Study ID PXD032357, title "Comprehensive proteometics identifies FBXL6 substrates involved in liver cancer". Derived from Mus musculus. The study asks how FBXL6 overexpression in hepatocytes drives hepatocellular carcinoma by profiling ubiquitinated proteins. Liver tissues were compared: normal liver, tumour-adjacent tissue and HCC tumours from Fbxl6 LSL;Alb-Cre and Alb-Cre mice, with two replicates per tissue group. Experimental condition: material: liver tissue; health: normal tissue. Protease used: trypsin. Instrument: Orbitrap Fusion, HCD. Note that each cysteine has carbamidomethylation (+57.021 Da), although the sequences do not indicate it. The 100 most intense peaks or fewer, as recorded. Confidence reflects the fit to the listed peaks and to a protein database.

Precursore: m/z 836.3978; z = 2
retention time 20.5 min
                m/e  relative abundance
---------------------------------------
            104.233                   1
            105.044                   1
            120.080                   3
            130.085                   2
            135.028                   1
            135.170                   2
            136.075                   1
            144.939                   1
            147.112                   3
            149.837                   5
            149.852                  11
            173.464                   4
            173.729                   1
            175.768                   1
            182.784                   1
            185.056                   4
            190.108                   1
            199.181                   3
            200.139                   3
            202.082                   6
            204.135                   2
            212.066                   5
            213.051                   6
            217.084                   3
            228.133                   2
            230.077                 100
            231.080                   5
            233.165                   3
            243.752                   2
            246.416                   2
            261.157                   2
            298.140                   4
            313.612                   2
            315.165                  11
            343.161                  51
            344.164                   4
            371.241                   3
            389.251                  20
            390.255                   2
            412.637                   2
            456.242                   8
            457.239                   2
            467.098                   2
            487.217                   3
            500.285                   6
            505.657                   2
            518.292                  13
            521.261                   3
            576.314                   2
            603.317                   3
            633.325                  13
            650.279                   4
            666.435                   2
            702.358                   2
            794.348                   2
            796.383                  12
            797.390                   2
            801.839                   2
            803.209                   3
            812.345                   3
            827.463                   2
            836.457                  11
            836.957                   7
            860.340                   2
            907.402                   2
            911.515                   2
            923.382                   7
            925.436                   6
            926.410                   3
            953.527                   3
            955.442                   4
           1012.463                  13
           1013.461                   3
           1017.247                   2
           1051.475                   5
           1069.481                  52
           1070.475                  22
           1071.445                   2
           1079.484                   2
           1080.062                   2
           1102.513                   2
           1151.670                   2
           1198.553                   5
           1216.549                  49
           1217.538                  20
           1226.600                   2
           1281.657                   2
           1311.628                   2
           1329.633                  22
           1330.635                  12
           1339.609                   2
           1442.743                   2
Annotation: 147.112 y1 +K; 389.251 y2 +K[GG]; 518.292 y3 +E; 633.325 y4 +D; 796.383 y5 +Y; 925.436 y6 +E; 1012.463 y7 +S; 1069.481 y8 +G; 1216.549 y9 +F; 1329.633 y10 +L; 230.077 b2 +DN; 343.161 b3 +I; 456.242 b4 +L; 603.317 b5 +F; 130.085 y1-NH3; 371.241 y2-H2O; 500.285 y3-H2O; 907.402 y6-H2O; 1051.475 y8-H2O; 1198.553 y9-H2O; 1311.628 y10-H2O; 212.066 b2-H2O; 213.051 b2-NH3; 202.082 a2; 315.165 a3; 200.139 int. NI-CO; 217.084 int. SE; 228.133 int. NI; 487.217 int. DEK[GG]; 650.279 int. YDEK[GG]; 120.080 F immonium; 136.075 Y immonium; 231.080 b2 13C; 344.164 b3 13C; 390.255 y2 13C; 797.390 y5 13C; 1013.461 y7 13C; 1070.475 y8 13C; 1330.635 y10 13C
Putative peptide: DNILFGSEYDEK[GG]K
Conf.: 0.95
Elemental formula: C73H110N18O27
Calculated monoisotopic mass: 1670.7788 Da
Intensity explained: 75%
Measured neutral mass: 1670.781 Da
Residues the ladder does not order: D1-N2